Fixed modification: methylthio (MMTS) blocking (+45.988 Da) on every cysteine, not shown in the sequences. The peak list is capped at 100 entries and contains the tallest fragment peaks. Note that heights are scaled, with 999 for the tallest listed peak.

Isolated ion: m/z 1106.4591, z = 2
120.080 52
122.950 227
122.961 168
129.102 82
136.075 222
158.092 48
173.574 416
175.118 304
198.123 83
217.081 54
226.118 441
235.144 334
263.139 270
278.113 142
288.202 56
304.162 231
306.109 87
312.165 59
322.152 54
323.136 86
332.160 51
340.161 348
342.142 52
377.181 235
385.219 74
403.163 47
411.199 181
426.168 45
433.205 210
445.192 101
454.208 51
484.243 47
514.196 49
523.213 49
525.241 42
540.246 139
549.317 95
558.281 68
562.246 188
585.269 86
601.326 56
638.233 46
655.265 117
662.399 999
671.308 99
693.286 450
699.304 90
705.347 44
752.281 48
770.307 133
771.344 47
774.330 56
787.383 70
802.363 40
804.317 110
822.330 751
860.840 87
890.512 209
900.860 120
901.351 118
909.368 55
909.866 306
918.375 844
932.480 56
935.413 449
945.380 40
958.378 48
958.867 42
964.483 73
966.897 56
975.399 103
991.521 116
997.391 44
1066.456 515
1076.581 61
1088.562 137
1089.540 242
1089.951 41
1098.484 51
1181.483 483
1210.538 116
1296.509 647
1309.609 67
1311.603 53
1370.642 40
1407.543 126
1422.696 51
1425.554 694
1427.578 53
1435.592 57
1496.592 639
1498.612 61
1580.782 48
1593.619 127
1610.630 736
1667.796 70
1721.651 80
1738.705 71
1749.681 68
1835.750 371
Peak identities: 136.075 is immonium Y | 158.092 is y1-NH3 | 175.118 is y1 | 198.123 is int PQ-CO | 226.118 is int PQ | 235.144 is a2 | 263.139 is b2 | 278.113 is int YN | 304.162 is y2 | 340.161 is int NPQ | 377.181 is b3 | 411.199 is int PQNA | 433.205 is y3 | 454.208 is int NPQN | 540.246 is int PQNAE | 562.246 is y4 | 585.269 is b5-NH3 | 655.265 is int PQNAED | 693.286 is y5 | 699.304 is b6-NH3 | 804.317 is y6-H2O | 822.330 is y6 | 860.840 is y14-H2O++ | 909.368 is y15-H2O++ | 909.866 is y15-NH3++ | 918.375 is y15++ | 935.413 is y7 | 975.399 is y16++ | 1066.456 is y8 | 1181.483 is y9 | 1296.509 is y10 | 1407.543 is y11-H2O | 1425.554 is y11 | 1496.592 is y12 | 1593.619 is y13-NH3 | 1610.630 is y13 | 1721.651 is y14-NH3 | 1738.705 is y14 | 1835.750 is y15
Leading candidate: VYNPQNAEDDMIEMEEER, 99%
Cleavages seen: 16 of 17; Protein: Nucleobindin-2 (Nucb2, P81117); Protein positions: 277-294; Measured neutral mass: 2210.904 Da; Order not shown by the fragments: V1-Y2

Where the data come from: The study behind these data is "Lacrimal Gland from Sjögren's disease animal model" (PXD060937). The sample comes from Mus musculus. The sample: material: lacrimal gland; strain: BALB/c; health: healthy control; time: 38 weeks of age; extract: urea lysate, S-Trap tryptic digest. Proteins were cut into peptides with trypsin. For these measurements the instrument was Orbitrap Fusion ETD and fragmentation was done by HCD.